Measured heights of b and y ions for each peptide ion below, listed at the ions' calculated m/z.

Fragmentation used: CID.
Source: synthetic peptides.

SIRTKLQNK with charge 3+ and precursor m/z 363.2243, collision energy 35
357.224/100 (b3)
444.275/56 (y7++)
502.298/49 (y4)
350.229/42 (b6++)
586.367/31 (b5)
389.214/27 (y3)
251.653/23 (y4++)
500.817/19 (y8++)
414.259/17 (b7++)
261.156/14 (y2)
458.272/14 (b4)
471.280/14 (b8++)
147.113/11 (y1)
201.123/11 (b2)
293.687/8 (b5++)
699.451/4 (b6)
229.640/3 (b4++)
131.081/2 (y2++)
179.116/2 (b3++)
195.111/2 (y3++)
630.393/2 (y5)

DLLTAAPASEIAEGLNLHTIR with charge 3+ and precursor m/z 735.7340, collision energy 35
932.500/100 (y18++)
881.976/66 (y17++)
846.457/65 (y16++)
810.939/63 (y15++)
989.042/32 (y19++)
585.324/8 (b6)
443.250/7 (b4)
342.202/6 (b3)
229.118/4 (b2)
514.287/4 (b5)
923.542/3 (y8)
526.310/2 (y4)
389.251/1 (y3)
726.894/1 (y13++)

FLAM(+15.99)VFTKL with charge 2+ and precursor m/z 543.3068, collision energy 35
825.454/100 (y7)
826.417/83 (b7)
477.760/55 (b8++)
508.313/31 (y4)
725.369/29 (b6)
954.512/26 (b8)
261.160/25 (b2)
578.301/25 (b5)
479.232/20 (b4)
469.773/18 (y8++)
754.417/17 (y6)
260.197/15 (y2)
377.712/15 (y6++)
361.245/14 (y3)
607.381/12 (y5)
413.231/11 (y7++)
332.197/6 (b3)
938.538/6 (y8)

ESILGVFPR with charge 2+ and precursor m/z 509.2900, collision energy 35
419.240/100 (y3)
575.330/52 (y5)
688.414/16 (y6)
272.172/14 (y2)
443.250/12 (b4)
500.271/11 (b5)
599.340/9 (b6)
518.309/8 (y4)
330.166/7 (b3)
444.769/7 (y8++)
401.253/4 (y7++)
801.498/4 (y7)
746.408/3 (b7)
175.119/2 (y1)
217.082/2 (b2)
344.711/2 (y6++)

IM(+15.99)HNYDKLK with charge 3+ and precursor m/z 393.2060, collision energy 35
532.763/100 (y8++)
459.711/85 (b7++)
503.319/36 (y4)
516.253/28 (b8++)
333.695/22 (y5++)
338.150/18 (b5++)
261.127/12 (b2)
256.618/10 (b4++)
260.197/9 (y2)
512.229/9 (b4)
147.113/7 (y1)
398.186/7 (b3)
666.382/7 (y5)
130.602/6 (y2++)
252.163/5 (y4++)
780.425/5 (y6)
790.319/5 (b6)
194.650/4 (y3++)
918.414/3 (b7)
199.596/2 (b3++)
675.292/2 (b5)

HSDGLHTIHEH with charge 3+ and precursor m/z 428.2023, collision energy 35
422.178/100 (y3)
564.265/53 (b10++)
573.270/40 (y10++)
156.077/16 (y1)
324.148/15 (b6++)
499.744/15 (b9++)
510.231/15 (b5)
636.310/14 (y5)
472.241/13 (y8++)
387.188/11 (y6++)
374.672/10 (b7++)
535.262/7 (y4)
285.119/5 (y2)
340.125/5 (b3)
318.659/4 (y5++)
529.754/4 (y9++)
397.147/3 (b4)
225.098/2 (b2)
647.290/2 (b6)
861.421/2 (b8)